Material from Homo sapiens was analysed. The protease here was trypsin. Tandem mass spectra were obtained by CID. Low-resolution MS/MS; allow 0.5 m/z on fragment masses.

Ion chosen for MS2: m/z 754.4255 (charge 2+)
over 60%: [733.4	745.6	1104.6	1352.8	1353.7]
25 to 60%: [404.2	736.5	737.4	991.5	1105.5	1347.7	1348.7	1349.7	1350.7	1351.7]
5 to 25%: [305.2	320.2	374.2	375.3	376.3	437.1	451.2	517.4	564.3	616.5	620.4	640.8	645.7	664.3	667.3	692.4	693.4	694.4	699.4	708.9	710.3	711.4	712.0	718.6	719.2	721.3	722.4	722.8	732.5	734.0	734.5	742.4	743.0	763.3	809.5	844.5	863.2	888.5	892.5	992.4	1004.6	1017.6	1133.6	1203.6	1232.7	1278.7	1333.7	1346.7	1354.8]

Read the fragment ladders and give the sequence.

The neutral mass of the precursor (m/z 754.4255, 2+) is 1506.836 Da.

Take water plus a proton (19.018) as the start and read the y series from the C-terminus:
y? 375.3: +356.3 = an open gap
y? 664.3: +289.0 = perhaps C(+57.02) + E (order unknown)
y? 763.3: +99.0 = V
y? 892.5: +129.2 = E
y? 991.5: +99.0 = V
y? 1104.6: +113.1 = L/I
Difference between MH+ and the last y ion: 403.2 = V with the terminal +304.21

The b series goes from the N-terminus, and its starting value is a proton (1.007):
b1 404.2: +403.2 = V with the terminal +304.21
b2 517.4: +113.2 = L/I
b3 616.5: +99.1 = V
b5 844.5: +228.0 = perhaps D + L/I, or E + V, or M + P, or N + N (order unknown)
b6 1004.6: +160.1 = C(+57.02)
b7 1133.6: +129.0 = E
b8 1232.7: +99.1 = V
b9 1333.7: +101.0 = T
From the final b ion to the whole peptide (MH+ minus water): 156.1 = R

The peptide in the match is (tmtpro)-VIVEVC(cam)EVTR, at 1506.840 Da by calculation. The masses do not tell L from I, so that choice is not read from the ladders.

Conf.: confident
Annotation: {"1104.6": "y(9)", "745.6": "parent-18^2+", "404.2": "b(1)", "991.5": "y(8)", "1105.5": "y(9) M+1", "763.3": "y(6)", "517.4": "b(2)", "892.5": "y(7)", "616.5": "b(3)", "376.3": "a(1)", "1133.6": "b(7)", "844.5": "b(5)", "664.3": "y(5)", "375.3": "y(3)", "1232.7": "b(8)", "992.4": "y(8) M+1", "1333.7": "b(9)", "1004.6": "b(6)"}